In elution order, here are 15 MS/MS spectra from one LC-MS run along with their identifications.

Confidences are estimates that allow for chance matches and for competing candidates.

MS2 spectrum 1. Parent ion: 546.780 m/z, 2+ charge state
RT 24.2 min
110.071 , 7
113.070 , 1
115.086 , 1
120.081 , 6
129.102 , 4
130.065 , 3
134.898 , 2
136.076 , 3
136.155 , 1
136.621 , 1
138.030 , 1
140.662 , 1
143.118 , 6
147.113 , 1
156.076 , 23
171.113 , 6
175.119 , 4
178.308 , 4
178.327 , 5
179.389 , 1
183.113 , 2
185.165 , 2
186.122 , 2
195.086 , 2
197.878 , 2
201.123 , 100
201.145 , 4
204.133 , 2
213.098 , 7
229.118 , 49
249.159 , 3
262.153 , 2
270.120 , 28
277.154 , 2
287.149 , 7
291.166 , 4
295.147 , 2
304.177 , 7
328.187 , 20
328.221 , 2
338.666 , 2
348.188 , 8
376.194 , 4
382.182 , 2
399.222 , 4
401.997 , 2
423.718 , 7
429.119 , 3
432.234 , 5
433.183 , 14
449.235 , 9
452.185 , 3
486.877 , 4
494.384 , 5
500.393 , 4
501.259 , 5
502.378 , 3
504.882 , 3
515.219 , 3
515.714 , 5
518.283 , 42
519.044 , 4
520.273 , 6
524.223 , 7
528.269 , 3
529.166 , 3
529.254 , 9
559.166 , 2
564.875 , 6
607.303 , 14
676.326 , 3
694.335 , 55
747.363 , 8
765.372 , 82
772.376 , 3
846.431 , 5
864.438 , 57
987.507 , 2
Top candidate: DIVASSATGSGK 0.99
Bonds covered: 10 of 11 | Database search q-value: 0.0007
Peak labels: y1 +K = 147.113, y2 +G = 204.133, y3 +S = 291.166, y4 +G = 348.188, y5 +T = 449.235, y6 +A = 520.273, y7 +S = 607.303, y8 +S = 694.335, y9 +A = 765.372, y10 +V = 864.438, b2 +DI = 229.118, b3 +V = 328.187, b4 +A = 399.222, y1-H2O = 129.102, y2-H2O = 186.122, y7-H2O^2 = 295.147, y8-H2O = 676.326, y8-H2O^2 = 338.666, y9-H2O = 747.363, y10-H2O = 846.431, y10-H2O^2 = 423.718, a2 = 201.123, internal VA-CO = 143.118, internal VA = 171.113

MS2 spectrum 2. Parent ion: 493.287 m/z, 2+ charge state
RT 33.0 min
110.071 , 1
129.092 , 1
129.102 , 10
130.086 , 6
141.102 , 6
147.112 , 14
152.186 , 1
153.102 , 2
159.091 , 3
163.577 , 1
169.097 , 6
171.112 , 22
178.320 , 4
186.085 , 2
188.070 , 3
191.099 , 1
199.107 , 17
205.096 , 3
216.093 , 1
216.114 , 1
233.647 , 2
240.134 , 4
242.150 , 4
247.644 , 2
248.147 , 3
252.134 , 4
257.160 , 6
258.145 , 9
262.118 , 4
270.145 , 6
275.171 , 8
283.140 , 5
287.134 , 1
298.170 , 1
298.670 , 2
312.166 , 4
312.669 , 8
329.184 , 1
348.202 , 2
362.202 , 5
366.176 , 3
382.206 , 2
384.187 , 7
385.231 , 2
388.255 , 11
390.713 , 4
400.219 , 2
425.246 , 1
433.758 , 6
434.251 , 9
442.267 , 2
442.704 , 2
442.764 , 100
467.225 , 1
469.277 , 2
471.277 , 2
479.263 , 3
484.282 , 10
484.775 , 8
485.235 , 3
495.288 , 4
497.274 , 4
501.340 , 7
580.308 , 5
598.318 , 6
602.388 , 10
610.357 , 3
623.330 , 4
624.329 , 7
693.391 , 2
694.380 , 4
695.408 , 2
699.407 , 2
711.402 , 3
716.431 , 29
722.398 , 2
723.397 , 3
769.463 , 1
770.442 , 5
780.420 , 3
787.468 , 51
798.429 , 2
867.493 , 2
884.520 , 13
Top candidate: TPANTILQK 0.99
Bonds covered: 8 of 8 | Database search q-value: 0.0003
Peak labels: y1 +K = 147.112, y2 +Q = 275.171, y3 +L = 388.255, y4 +I = 501.340, y5 +T = 602.388, y6 +N = 716.431, y7 +A = 787.468, y8 +P = 884.520, y8^2 = 442.764, b2 +TP = 199.107, b3 +A = 270.145, b4 +N = 384.187, b5 +T = 485.235, b6 +I = 598.318, b7 +L = 711.402, y1-H2O = 129.102, y1-NH3 = 130.086, y2-H2O = 257.160, y2-NH3 = 258.145, y6-NH3 = 699.407, y7-H2O = 769.463, y7-NH3 = 770.442, y7-H2O^2 = 385.231, y8-NH3 = 867.493, y8-H2O^2 = 433.758, y8-NH3^2 = 434.251, b3-H2O = 252.134, b4-H2O = 366.176, b5-H2O = 467.225, b6-H2O = 580.308, b7-H2O = 693.391, b7-NH3 = 694.380, a2 = 171.112, a3 = 242.150, precursor-H2O^2 = 484.282, precursor-NH3^2 = 484.775, internal PA-CO = 141.102, internal PA = 169.097, internal AN = 186.085, internal PAN = 283.140, internal ANT = 287.134, internal NTI = 329.184, internal ANTI = 400.219, internal NTIL = 442.267, internal PANTI = 497.274, internal PANTIL = 610.357

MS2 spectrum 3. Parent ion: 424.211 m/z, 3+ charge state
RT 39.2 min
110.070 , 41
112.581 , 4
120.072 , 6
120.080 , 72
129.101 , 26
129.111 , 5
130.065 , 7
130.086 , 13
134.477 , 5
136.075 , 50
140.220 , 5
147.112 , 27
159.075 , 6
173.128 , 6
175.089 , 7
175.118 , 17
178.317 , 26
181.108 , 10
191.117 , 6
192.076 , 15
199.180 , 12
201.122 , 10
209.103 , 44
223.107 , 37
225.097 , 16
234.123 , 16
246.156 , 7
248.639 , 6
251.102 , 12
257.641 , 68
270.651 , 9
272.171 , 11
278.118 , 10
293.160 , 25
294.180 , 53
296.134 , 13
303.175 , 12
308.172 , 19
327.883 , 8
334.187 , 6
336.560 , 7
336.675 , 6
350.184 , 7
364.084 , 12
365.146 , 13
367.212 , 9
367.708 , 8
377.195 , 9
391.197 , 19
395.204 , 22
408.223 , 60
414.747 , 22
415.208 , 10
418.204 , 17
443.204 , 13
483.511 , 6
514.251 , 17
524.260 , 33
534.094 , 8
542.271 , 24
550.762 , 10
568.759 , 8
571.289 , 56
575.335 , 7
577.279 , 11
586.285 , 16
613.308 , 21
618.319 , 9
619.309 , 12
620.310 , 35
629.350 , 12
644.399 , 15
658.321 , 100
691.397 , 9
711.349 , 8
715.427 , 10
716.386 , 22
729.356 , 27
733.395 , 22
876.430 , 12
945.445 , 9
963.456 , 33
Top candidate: VAHSFASYNFK 0.99
Bonds covered: 10 of 10 | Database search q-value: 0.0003
Peak labels: y1 +K = 147.112, y2 +F = 294.180, y3 +N = 408.223, y4 +Y = 571.289, y5 +S = 658.321, y6 +A = 729.356, y7 +F = 876.430, y8 +S = 963.456, y9^2 +H = 550.762, y10^2 +A = 586.285, b3 +VAH = 308.172, b4 +S = 395.204, b5 +F = 542.271, b6 +A = 613.308, y1-H2O = 129.101, y1-NH3 = 130.086, y3-NH3 = 391.197, y6-H2O = 711.349, y8-H2O = 945.445, y10-H2O^2 = 577.279, b4-H2O = 377.195, b5-H2O = 524.260, a4 = 367.212, precursor-H2O^3 = 418.204, internal AS = 159.075, internal AH-CO = 181.108, internal AH = 209.103, internal SY-CO = 223.107, internal HS = 225.097, internal SY = 251.102, internal AHS = 296.134, internal SYN = 365.146, internal AHSF = 443.204, immonium H = 110.070, immonium F = 120.080, immonium Y = 136.075

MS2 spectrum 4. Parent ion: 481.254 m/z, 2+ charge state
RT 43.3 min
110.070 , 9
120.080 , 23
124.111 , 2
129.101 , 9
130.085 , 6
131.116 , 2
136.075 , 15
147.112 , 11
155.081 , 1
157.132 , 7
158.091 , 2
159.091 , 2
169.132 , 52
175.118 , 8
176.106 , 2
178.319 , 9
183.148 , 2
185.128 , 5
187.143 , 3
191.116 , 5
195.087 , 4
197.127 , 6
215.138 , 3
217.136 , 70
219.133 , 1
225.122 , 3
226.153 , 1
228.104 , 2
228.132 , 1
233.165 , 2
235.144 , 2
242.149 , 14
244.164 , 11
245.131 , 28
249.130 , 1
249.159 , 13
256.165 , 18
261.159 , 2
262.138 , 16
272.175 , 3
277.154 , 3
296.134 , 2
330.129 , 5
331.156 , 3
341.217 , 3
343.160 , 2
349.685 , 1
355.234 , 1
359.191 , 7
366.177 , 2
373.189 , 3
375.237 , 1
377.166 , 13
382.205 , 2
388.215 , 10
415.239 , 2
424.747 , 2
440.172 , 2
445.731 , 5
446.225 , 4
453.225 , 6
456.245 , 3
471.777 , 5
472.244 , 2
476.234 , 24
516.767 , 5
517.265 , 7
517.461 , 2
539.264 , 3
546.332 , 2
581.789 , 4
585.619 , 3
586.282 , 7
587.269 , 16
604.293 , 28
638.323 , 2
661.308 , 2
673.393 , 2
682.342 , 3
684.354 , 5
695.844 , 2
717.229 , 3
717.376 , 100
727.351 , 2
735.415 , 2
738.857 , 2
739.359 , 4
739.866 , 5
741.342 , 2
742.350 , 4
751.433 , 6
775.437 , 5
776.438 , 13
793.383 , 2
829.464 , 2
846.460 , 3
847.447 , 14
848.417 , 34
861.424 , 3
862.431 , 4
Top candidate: LMIQVDDK 0.99
Bonds covered: 7 of 7 | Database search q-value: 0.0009
Peak labels: y1 +K = 147.112, y2 +D = 262.138, y3 +D = 377.166, y4 +V = 476.234, y5 +Q = 604.293, y6 +I = 717.376, y6^2 = 359.191, y7 +M = 848.417, b2 +LM = 245.131, y1-H2O = 129.101, y1-NH3 = 130.085, y5-H2O = 586.282, y5-NH3 = 587.269, a2 = 217.136, precursor-H2O^2 = 472.244, internal QV = 228.132, internal IQ = 242.149, internal VDD = 330.129, internal IQV = 341.217, internal QVD = 343.160, internal MIQ = 373.189, internal IQVD = 456.245

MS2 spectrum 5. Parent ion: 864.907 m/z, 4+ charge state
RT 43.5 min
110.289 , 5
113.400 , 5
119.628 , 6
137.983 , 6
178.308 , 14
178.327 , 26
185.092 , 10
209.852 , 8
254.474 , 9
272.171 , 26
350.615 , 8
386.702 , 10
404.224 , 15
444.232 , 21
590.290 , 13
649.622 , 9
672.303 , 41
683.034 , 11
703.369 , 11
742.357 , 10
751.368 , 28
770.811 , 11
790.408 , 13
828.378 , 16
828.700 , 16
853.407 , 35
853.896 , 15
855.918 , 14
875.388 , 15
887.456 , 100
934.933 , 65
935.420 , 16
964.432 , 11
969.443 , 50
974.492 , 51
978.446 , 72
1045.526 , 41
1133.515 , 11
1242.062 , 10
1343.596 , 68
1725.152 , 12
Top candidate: GREASSSAEPYHAPPPAYSPSGSQASPSLADAASR 0.90
Bonds covered: 12 of 34 | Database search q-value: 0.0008
Peak labels: y4 = 404.224, y6 +AD = 590.290, y7 +L = 703.369, y8 +S = 790.408, y9 +P = 887.456, y9^2 = 444.232, y10 +S = 974.492, y11 +A = 1045.526, y16^2 = 751.368, b9 = 875.388, b13 = 1343.596, b13^2 = 672.303, b17^2 = 853.407, b18^2 +Y = 934.933, b19^2 +S = 978.446, b25^2 = 1242.062, b25^3 = 828.378, y8-H2O^2 = 386.702, y16-H2O^2 = 742.357, b19-H2O^2 = 969.443, b23-H2O^2 = 1133.515, internal SP = 185.092

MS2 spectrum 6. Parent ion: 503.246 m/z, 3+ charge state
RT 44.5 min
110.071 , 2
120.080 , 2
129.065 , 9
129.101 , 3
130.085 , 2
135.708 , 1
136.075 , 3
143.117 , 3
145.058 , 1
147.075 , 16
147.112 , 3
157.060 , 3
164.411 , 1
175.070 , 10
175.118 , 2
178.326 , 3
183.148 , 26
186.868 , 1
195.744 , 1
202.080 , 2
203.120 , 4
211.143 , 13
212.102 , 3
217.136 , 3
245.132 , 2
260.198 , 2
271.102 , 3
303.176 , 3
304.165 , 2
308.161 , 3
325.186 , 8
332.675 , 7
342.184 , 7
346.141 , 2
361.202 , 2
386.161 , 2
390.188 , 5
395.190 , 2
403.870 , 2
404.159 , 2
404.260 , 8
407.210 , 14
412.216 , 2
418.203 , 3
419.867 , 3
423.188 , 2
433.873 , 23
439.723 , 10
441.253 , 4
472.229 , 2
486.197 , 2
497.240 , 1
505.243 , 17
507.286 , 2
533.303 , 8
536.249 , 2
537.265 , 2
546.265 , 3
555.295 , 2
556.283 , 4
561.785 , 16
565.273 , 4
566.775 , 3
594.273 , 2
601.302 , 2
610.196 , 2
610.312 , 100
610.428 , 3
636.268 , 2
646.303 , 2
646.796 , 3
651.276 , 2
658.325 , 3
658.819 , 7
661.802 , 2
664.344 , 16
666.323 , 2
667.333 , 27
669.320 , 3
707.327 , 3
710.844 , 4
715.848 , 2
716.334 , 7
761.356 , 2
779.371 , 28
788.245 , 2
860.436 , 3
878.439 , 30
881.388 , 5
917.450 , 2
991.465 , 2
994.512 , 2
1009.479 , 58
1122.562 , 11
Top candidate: SSNPIMVDMETRK 0.99
Bonds covered: 11 of 12 | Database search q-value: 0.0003
Peak labels: y1 +K = 147.112, y3 +TR = 404.260, y4 +E = 533.303, y5 +M = 664.344, y5^2 = 332.675, y6 +D = 779.371, y6^2 = 390.188, y7 +V = 878.439, y7^2 = 439.723, y8 +M = 1009.479, y8^2 = 505.243, y9 +I = 1122.562, y9^2 = 561.785, y10^2 +P = 610.312, y10^3 = 407.210, y11^2 +N = 667.333, y12^2 +S = 710.844, b2 +SS = 175.070, y1-H2O = 129.101, y1-NH3 = 130.085, y6-H2O = 761.356, y7-H2O = 860.436, y8-H2O = 991.465, y10-H2O^2 = 601.302, y11-H2O^2 = 658.325, y11-NH3^2 = 658.819, b2-H2O = 157.060, b3-H2O = 271.102, a2 = 147.075, precursor-H2O^3 = 497.240, internal PI-CO = 183.148, internal SN = 202.080, internal PI = 211.143, internal NP = 212.102, internal IM-CO = 217.136, internal IM = 245.132, internal NPI = 325.186, internal PIM = 342.184, internal MVD = 346.141, internal SNPI = 412.216, internal PIMV = 441.253, internal PIMVD = 556.283
Probable second peptide in the scan: LTHLTNYTFDGAR, charge 3, m/z 503.59; its peaks: y1 = 175.118, y3 = 303.176, y4 = 418.203, y5 = 565.273, y6 = 666.323

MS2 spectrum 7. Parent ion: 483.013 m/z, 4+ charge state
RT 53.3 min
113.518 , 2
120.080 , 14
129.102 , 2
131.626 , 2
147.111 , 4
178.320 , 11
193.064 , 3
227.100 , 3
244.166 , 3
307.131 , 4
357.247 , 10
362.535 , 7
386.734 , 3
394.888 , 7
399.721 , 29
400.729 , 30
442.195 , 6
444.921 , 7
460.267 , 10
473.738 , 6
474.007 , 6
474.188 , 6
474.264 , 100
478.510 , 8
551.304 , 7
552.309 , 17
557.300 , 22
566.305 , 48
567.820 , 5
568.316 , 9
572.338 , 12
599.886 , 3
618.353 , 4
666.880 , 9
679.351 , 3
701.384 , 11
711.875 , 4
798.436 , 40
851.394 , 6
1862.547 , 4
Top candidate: RRNPYIFPSPETNPLK 0.90
Bonds covered: 7 of 15 | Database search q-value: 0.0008
Peak labels: y1 +K = 147.111, y3 +PL = 357.247, y5 +TN = 572.338, y6 +E = 701.384, y7 +P = 798.436, y7^2 = 399.721, b6^2 = 400.729, b7^2 +F = 474.264, b9^2 +PS = 566.305, b11^2 +PE = 679.351, y1-H2O = 129.102, b9-H2O^2 = 557.300, precursor-H2O^4 = 478.510, internal PETN = 442.195, immonium F = 120.080

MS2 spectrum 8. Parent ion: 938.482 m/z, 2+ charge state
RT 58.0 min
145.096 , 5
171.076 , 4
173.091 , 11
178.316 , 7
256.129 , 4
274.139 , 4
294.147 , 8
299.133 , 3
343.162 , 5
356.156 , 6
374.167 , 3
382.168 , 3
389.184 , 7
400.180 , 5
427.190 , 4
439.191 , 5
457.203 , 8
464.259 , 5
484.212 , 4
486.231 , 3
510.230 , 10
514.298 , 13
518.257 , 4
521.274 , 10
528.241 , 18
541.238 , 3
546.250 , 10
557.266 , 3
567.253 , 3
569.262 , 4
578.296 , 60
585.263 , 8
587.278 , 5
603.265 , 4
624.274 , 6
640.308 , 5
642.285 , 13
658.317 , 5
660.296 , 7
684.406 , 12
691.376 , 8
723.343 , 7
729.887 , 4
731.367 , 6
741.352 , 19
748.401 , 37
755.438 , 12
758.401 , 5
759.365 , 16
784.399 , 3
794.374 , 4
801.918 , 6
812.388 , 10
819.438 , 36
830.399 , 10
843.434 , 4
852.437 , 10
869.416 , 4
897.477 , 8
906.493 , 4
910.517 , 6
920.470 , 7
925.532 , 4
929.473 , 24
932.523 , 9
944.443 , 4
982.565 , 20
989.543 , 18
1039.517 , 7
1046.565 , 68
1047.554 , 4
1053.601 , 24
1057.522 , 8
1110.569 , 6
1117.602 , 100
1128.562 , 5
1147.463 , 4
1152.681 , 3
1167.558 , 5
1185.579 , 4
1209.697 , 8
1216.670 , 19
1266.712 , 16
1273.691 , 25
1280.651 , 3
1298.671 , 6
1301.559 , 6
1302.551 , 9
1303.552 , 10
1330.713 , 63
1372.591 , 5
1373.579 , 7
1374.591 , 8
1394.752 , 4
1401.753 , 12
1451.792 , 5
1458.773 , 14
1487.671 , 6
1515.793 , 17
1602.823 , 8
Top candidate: TATSGGAGGVAGGIAGIGGGLM(+15.99)K 0.99
Bonds covered: 18 of 22 | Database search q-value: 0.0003
Peak labels: y2 +M(+15.99)K = 294.147, y5 +GGL = 521.274, y6 +G = 578.296, y7 +I = 691.376, y8 +G = 748.401, y9 +A = 819.438, y10 +I = 932.523, y11 +G = 989.543, y12 +G = 1046.565, y13 +A = 1117.602, y14 +V = 1216.670, y15 +G = 1273.691, y16 +G = 1330.713, y17 +A = 1401.753, y18 +G = 1458.773, y18^2 = 729.887, y19 +G = 1515.793, y19^2 = 758.401, y20 +S = 1602.823, y20^2 = 801.918, y21^2 +T = 852.437, b2 +TA = 173.091, b3 +T = 274.139, b7 = 546.250, b9 +GG = 660.296, b10 +V = 759.365, b11 +A = 830.399, b13 +GG = 944.443, b14 +I = 1057.522, b15 +A = 1128.562, b16 +G = 1185.579, b17 +I = 1298.671, y6-CH4SO = 514.298, y8-CH4SO = 684.406, y8-NH3 = 731.367, y9-CH4SO = 755.438, y12-CH4SO = 982.565, y13-CH4SO = 1053.601, y15-CH4SO = 1209.697, y16-CH4SO = 1266.712, y19-CH4SO = 1451.792, y21-H2O^2 = 843.434, b3-H2O = 256.129, b4-H2O = 343.162, b5-H2O = 400.180, b6-H2O = 457.203, b7-H2O = 528.241, b8-H2O = 585.263, b9-H2O = 642.285, b10-H2O = 741.352, b11-H2O = 812.388, b12-H2O = 869.416, b14-H2O = 1039.517, b17-H2O = 1280.651, a2 = 145.096, a7 = 518.257, precursor-H2O^2 = 929.473

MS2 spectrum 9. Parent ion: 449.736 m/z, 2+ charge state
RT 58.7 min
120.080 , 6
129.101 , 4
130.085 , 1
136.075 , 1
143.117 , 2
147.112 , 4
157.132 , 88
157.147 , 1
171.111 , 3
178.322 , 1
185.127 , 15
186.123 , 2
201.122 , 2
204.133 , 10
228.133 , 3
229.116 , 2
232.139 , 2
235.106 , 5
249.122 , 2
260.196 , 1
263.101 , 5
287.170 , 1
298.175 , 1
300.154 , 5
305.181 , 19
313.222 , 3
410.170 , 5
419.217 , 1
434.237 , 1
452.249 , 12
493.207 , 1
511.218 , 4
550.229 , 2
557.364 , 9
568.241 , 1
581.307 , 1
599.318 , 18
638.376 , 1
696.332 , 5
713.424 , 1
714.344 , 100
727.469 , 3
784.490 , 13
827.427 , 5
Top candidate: AIDFFTGK 0.99
Bonds covered: 7 of 7 | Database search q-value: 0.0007
Peak labels: y1 +K = 147.112, y2 +G = 204.133, y3 +T = 305.181, y4 +F = 452.249, y5 +F = 599.318, y6 +D = 714.344, y7 +I = 827.427, b2 +AI = 185.127, b3 +D = 300.154, y1-H2O = 129.101, y1-NH3 = 130.085, y2-H2O = 186.123, y3-H2O = 287.170, y4-H2O = 434.237, y5-H2O = 581.307, y6-H2O = 696.332, a2 = 157.132, internal ID-CO = 201.122, internal ID = 229.116, internal DF-CO = 235.106, internal FT = 249.122, internal DF = 263.101, internal DFF = 410.170, internal DFFT = 511.218, immonium F = 120.080

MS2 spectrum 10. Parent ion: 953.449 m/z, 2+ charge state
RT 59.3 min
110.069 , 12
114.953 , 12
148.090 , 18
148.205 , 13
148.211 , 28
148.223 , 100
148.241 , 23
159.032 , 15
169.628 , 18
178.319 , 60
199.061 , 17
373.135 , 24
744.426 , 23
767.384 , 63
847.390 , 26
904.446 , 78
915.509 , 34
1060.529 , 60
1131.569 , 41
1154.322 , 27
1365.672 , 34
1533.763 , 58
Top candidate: DEQPASFAGVGAGLGDTASR 0.90
Bonds covered: 5 of 19 | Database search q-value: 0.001
Peak labels: y10 = 904.446, y12 +GV = 1060.529, y13 +A = 1131.569, y15 +SF = 1365.672, y17 +PA = 1533.763, y17^2 = 767.384, b3 +DEQ = 373.135

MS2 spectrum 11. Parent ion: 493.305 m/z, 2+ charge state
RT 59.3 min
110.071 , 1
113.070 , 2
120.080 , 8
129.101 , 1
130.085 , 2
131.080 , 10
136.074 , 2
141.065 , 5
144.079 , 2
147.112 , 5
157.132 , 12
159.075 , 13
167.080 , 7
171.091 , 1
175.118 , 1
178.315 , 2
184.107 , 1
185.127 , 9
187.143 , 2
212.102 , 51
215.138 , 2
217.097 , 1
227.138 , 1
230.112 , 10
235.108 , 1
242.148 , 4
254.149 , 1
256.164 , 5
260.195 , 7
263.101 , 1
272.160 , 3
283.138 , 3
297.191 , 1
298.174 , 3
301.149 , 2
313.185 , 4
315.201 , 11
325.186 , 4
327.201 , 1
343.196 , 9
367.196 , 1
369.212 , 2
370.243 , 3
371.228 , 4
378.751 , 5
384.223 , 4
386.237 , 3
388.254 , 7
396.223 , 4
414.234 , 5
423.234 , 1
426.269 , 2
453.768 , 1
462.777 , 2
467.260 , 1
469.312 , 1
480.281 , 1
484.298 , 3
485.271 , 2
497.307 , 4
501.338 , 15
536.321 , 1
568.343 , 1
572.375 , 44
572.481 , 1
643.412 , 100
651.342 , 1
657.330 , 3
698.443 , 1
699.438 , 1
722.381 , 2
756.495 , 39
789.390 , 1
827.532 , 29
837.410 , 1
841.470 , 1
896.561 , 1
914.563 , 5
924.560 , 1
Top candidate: ASALAALQLK 0.99
Bonds covered: 9 of 9 | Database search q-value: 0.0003
Peak labels: y1 +K = 147.112, y2 +L = 260.195, y3 +Q = 388.254, y4 +L = 501.338, y5 +A = 572.375, y6 +A = 643.412, y7 +L = 756.495, y7^2 = 378.751, y8 +A = 827.532, y9 +S = 914.563, b2 +AS = 159.075, b3 +A = 230.112, b4 +L = 343.196, b5 +A = 414.234, b6 +A = 485.271, y1-H2O = 129.101, y1-NH3 = 130.085, y3-H2O = 370.243, y3-NH3 = 371.228, y9-H2O = 896.561, b2-H2O = 141.065, b3-H2O = 212.102, b4-H2O = 325.186, b5-H2O = 396.223, b6-H2O = 467.260, a2 = 131.080, a4 = 315.201, a5 = 386.237, precursor-H2O^2 = 484.298, internal AL-CO = 157.132, internal AL = 185.127, internal LQ = 242.148, internal SAL-H2O = 254.149, internal ALA = 256.164, internal SAL = 272.160, internal ALQ = 313.185, internal ALAA = 327.201, internal AALQ = 384.223, internal ALQL = 426.269

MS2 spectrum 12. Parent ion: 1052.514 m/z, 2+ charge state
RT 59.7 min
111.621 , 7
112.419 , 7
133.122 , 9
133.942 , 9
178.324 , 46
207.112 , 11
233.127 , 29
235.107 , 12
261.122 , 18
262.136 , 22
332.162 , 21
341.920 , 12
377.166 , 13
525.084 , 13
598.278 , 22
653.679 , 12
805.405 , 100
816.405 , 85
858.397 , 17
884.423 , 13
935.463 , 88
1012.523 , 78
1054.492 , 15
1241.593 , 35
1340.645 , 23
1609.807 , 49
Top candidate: AYPYPTAVNDPVPASAIDDK 0.90
Bonds covered: 9 of 19 | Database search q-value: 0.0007
Peak labels: y2 +DK = 262.136, y3 +D = 377.166, y8 = 816.405, y10 +PV = 1012.523, y12 +ND = 1241.593, y13 +V = 1340.645, y16 +PTA = 1609.807, y16^2 = 805.405, y18^2 +PY = 935.463, b2 +AY = 235.107, b3 +P = 332.162, a2 = 207.112, internal YP-CO = 233.127, internal YP = 261.122, internal PTAVND = 598.278

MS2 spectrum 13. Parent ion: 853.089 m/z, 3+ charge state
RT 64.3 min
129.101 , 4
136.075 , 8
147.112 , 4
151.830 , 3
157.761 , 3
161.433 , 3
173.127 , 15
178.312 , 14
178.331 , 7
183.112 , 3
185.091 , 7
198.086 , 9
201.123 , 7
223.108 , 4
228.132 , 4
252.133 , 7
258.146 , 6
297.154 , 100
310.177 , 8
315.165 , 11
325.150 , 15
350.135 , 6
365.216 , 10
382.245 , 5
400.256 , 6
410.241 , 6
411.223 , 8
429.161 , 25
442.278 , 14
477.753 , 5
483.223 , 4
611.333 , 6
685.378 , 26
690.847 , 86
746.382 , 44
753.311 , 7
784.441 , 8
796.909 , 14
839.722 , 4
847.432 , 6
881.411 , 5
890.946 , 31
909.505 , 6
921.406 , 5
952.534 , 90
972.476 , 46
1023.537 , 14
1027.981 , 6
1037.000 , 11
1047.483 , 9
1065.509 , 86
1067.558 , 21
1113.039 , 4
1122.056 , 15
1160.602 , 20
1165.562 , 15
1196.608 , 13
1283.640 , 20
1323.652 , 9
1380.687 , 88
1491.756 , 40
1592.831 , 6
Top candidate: GGISLGEYSTTPAYHNGQLSLTYK 0.99
Bonds covered: 17 of 23 | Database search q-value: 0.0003
Peak labels: y1 +K = 147.112, y2 +Y = 310.177, y3 +T = 411.223, y5 +SL = 611.333, y8 +GQL = 909.505, y9 +N = 1023.537, y10 +H = 1160.602, y11 +Y = 1323.652, y13 +PA = 1491.756, y13^2 = 746.382, y14 +T = 1592.831, y14^2 = 796.909, y15^2 +T = 847.432, y16^2 +S = 890.946, y17^2 +Y = 972.476, y18^2 +E = 1037.000, y19^2 +G = 1065.509, y20^2 +L = 1122.056, y21^2 +S = 1165.562, b3 +GGI = 228.132, b4 +S = 315.165, y1-H2O = 129.101, y18-H2O^2 = 1027.981, y20-H2O^2 = 1113.039, b4-H2O = 297.154, b5-H2O = 410.241, internal IS-CO = 173.127, internal IS-H2O = 183.112, internal IS = 201.123, internal GIS = 258.146, internal GEY = 350.135, immonium Y = 136.075

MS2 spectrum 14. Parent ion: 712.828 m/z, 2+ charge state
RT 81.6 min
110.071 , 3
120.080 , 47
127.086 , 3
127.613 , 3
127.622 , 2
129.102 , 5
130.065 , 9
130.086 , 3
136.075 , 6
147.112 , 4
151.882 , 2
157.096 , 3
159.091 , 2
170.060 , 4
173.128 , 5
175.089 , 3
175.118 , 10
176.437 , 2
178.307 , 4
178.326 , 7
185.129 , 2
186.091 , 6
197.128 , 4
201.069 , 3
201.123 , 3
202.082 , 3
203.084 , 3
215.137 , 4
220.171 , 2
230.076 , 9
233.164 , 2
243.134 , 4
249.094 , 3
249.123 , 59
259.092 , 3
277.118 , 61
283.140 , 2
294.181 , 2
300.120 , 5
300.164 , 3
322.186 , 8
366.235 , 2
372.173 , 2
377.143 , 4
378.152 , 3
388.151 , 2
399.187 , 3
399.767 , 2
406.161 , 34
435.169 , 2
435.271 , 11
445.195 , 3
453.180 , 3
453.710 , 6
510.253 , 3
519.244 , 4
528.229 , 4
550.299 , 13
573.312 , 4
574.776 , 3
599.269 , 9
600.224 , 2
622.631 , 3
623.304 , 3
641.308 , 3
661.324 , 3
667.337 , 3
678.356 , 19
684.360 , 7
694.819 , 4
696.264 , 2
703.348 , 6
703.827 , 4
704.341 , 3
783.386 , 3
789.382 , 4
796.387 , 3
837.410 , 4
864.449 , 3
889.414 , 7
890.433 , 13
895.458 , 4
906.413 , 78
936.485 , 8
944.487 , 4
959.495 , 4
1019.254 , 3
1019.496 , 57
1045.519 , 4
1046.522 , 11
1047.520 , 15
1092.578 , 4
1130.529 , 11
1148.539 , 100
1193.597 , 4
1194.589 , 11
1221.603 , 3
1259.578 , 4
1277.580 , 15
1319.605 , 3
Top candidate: FEELC(+125.05)QDLFR 0.99
Bonds covered: 9 of 9 | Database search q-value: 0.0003
Peak labels: y1 +R = 175.118, y2 +F = 322.186, y3 +L = 435.271, y4 +D = 550.299, y5 +Q = 678.356, y6 +C(+125.05) = 906.413, y6^2 = 453.710, y7 +L = 1019.496, y7^2 = 510.253, y8 +E = 1148.539, y8^2 = 574.776, y9 +E = 1277.580, b2 +FE = 277.118, b3 +E = 406.161, b4 +L = 519.244, y5-NH3 = 661.324, y6-NH3^2 = 445.195, y8-H2O = 1130.529, y9-H2O = 1259.578, b3-H2O = 388.151, a2 = 249.123, precursor-H2O^2 = 703.827, internal EL-CO = 215.137, internal EL = 243.134, internal EE = 259.092, internal EEL = 372.173, immonium F = 120.080

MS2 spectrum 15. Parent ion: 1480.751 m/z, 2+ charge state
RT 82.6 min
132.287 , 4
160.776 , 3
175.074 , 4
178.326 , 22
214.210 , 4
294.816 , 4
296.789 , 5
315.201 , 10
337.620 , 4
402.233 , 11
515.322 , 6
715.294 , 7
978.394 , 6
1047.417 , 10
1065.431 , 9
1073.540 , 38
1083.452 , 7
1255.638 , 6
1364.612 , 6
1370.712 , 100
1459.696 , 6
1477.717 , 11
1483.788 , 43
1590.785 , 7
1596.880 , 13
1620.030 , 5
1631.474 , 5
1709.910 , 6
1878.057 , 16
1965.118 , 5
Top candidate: TDSTATSSSASSPALILPSLPSSDTALSPAK 0.90
Bonds covered: 9 of 30 | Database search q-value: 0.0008
Peak labels: y3 +PAK = 315.201, y4 +S = 402.233, y5 +L = 515.322, y11 = 1073.540, y14 +PSL = 1370.712, y15 +L = 1483.788, y16 +I = 1596.880, y19 +PAL = 1878.057, y20 +S = 1965.118, b12 = 1083.452, b15 +PAL = 1364.612, b16 +I = 1477.717, b17 +L = 1590.785, y13-H2O = 1255.638, b11-H2O = 978.394, b12-H2O = 1065.431, b16-H2O = 1459.696

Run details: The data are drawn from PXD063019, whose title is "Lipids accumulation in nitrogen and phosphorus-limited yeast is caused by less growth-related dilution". Species listed for the study: Yarrowia lipolytica and Rhodotorula toruloides. Sample conditions: strain: IFO0880; material: cells; method: label-free data-dependent acquisition, Orbitrap Fusion Lumos. Proteins were cut into peptides with trypsin. Dissociation method: HCD.